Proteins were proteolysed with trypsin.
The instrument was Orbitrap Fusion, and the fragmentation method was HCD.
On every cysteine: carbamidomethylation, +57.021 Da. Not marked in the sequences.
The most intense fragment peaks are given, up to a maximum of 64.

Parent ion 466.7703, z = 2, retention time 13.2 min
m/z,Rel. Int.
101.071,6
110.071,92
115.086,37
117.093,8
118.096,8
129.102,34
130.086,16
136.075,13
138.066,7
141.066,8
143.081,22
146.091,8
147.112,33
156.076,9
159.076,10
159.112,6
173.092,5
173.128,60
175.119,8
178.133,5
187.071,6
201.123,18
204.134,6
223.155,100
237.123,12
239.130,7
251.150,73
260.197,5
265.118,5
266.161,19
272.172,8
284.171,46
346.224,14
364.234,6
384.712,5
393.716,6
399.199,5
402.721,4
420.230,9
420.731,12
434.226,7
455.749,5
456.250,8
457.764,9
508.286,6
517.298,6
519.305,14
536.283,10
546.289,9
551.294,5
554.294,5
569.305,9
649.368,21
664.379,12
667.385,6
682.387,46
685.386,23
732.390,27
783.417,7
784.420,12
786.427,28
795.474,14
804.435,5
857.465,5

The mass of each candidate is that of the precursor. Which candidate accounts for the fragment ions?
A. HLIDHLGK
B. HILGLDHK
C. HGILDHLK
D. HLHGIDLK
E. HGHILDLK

B = HILGLDHK.

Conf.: 0.99
Peak identities:
110.071: imm H
129.102: y1-H2O
130.086: y1-NH3
147.112: y1
223.155: a2
251.150: b2
266.161: y2-H2O
284.171: y2
346.224: b3-H2O
364.234: b3
384.712: b7-H2O++
393.716: b7++
399.199: y3
457.764: precursor-H2O++
551.294: y5-H2O
569.305: y5
649.368: b6
664.379: y6-H2O
682.387: y6
786.427: b7
795.474: y7